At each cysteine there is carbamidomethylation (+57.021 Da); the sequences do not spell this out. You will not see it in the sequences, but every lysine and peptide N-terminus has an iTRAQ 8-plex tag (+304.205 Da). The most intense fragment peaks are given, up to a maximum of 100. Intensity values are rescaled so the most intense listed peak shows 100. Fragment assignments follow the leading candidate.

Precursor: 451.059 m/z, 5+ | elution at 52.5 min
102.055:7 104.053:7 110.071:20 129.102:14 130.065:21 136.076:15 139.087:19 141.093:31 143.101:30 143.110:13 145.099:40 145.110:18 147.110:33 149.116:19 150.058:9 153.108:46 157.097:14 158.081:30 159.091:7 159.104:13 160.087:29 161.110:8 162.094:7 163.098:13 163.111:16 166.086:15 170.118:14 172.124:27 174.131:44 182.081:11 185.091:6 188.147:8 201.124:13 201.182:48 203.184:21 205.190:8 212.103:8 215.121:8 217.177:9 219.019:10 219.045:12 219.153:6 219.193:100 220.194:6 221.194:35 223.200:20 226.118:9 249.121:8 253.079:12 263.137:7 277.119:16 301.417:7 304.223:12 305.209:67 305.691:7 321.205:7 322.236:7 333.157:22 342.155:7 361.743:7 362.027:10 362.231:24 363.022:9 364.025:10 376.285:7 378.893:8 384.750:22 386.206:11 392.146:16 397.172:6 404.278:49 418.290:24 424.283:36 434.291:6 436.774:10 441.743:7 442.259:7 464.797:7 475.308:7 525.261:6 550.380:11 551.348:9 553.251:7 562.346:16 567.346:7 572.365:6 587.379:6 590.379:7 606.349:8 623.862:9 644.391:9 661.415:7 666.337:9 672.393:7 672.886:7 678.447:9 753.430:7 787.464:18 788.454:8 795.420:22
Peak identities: 550.380: y2, 678.447: y3, 464.797: y5 2+, 623.862: y8 2+, 672.393: y9 2+, 404.278: b1, 551.348: b2, 795.420: b4, 434.291: y1-NH3, 661.415: y3-NH3, 376.285: a1, 102.055: imm E, 110.071: imm H
Proposed peptide: VFEDLPNFGHIQVK - 0.90
Modifications: only the fixed ones | Molecular formula: C91[13C]14H163N25[15N]2O27 | Intensity explained: 11% | Bonds covered: 8 of 13 | Precursor neutral mass: 2250.259 Da | Order not shown by the fragments: E3-D4, N7-G9, H10-I11, V13-K14

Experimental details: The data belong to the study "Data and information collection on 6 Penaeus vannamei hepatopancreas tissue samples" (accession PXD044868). The sample was sourced from Penaeus vannamei. Sample conditions: material: hepatopancreas; treatment: white spot syndrome virus infection; time: 12 h post infection. Proteins were digested with trypsin. The mass spectrometer was Q Exactive HF.